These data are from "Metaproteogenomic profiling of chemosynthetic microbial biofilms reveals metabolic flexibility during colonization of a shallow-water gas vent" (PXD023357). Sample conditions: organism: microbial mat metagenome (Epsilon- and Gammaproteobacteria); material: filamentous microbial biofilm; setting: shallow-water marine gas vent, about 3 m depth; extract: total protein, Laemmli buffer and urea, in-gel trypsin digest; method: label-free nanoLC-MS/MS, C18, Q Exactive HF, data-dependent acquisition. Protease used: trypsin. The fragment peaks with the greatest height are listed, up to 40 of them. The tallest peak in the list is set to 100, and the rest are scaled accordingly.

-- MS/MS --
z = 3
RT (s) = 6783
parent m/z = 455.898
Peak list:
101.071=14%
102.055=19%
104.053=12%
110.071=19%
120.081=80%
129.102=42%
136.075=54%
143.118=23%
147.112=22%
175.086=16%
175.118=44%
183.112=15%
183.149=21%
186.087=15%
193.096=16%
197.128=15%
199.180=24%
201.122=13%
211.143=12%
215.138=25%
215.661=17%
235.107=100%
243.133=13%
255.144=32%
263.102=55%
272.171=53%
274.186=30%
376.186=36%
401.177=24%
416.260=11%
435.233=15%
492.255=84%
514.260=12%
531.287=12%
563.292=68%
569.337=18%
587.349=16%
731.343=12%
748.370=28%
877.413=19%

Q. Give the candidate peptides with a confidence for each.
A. {"DFILEGQAGYPR": "secure"}

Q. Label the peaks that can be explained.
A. 175.118 (y1), 272.171 (y2), 435.233 (y3), 492.255 (y4), 563.292 (y5), 748.370 (y7), 877.413 (y8), 263.102 (b2), 376.186 (b3), 255.144 (y2-NH3), 731.343 (y7-NH3), 235.107 (a2), 186.087 (internal GQ), 215.138 (internal LE-CO), 243.133 (internal LE), 101.071 (immonium Q), 102.055 (immonium E), 120.081 (immonium F), 136.075 (immonium Y)

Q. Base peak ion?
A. m/z 235.107 represents a2, namely the first 2 residues (DF), charge 1+, minus CO.

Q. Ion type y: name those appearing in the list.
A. y1, y2, y3, y4, y5, y7 and y8.